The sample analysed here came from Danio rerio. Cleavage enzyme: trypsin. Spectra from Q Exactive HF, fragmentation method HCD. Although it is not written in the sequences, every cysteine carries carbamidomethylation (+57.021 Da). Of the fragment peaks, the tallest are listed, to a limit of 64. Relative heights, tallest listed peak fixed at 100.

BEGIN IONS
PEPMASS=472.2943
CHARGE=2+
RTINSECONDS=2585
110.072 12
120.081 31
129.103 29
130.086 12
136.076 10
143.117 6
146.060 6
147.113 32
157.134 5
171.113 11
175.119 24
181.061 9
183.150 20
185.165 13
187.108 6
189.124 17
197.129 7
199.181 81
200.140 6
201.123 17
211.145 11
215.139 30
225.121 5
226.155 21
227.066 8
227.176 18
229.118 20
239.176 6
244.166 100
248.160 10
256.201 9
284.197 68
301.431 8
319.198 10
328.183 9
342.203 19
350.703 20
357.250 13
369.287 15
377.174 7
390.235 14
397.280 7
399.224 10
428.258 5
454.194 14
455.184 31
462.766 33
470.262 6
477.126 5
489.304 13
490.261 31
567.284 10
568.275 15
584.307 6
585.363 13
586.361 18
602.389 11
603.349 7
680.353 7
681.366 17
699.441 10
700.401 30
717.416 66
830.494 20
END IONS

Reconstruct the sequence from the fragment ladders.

A neutral mass of 942.574 Da follows from the precursor at m/z 472.2943 with charge 2+.

y ladder as read from the C-terminus, with water plus a proton (19.018) as the base:
y1 147.113: +128.095 = K
y2 248.160: +101.047 = T
y3 319.198: +71.038 = A
y4 390.235: +71.037 = A
y5 489.304: +99.069 = V
y6 602.389: +113.085 = L/I
y7 717.416: +115.027 = D
y8 830.494: +113.078 = L/I
From the last y ion to the whole peptide (MH+): 113.09 = L/I

b fragments, read from the N-terminus, starting with one proton (1.007):
b2 227.176: +226.169 = possibly L/I + L/I
b3 342.203: +115.027 = D

The match is LLDIVAATK (calculated mass 942.575 Da). These steps cannot tell L from I.

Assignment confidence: 99%
Explained peaks:
199.181,a2
284.197,int IVA
717.416,y7
147.113,y1
129.103,y1-H2O
830.494,y8
342.203,b3
227.176,b2
390.235,y4
489.304,y5
585.363,y6-NH3
130.086,y1-NH3
602.389,y6
319.198,y3
248.160,y2
399.224,int DIVA
187.108,y4-NH3++